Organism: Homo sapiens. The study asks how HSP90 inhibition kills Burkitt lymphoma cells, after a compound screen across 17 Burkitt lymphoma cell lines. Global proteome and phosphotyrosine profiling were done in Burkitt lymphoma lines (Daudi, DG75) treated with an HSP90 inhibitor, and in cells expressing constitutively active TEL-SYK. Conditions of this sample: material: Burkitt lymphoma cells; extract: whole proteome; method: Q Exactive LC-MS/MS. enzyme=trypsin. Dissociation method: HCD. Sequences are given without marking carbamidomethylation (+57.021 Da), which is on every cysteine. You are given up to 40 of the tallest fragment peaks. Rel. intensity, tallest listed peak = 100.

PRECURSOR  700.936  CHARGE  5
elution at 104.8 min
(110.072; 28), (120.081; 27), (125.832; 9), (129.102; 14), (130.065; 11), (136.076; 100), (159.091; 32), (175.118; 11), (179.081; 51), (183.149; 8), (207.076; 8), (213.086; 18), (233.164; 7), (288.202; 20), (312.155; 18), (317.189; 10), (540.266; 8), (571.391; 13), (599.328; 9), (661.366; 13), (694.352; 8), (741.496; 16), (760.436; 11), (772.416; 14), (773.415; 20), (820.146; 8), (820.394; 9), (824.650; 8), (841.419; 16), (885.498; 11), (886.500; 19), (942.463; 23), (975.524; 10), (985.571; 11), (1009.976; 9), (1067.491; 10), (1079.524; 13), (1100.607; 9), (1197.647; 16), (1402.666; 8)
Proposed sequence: [Carbamyl]-YPIEHGIITNWDDMEKIWHHTFYNELR
Match confidence: 90%
Modified residues: carbamylation on the N-terminus | Formula: C161H226N42O45S | Share of listed intensity explained: 56% | Backbone bonds with an ion: 10 of 26 | Observed mass: 3499.644 Da
What each peak is: 136.08 is Y immonium, 179.08 is a1, 159.09 is W immonium, 110.07 is H immonium, 120.08 is F immonium, 942.46 is y7, 288.20 is y2, 841.42 is y6, 1079.52 is y8, 175.12 is y1, 1067.49 is y16(2+), 1009.98 is y15(2+), 207.08 is b1, 540.27 is y8(2+), 694.35 is y5, 1402.67 is y10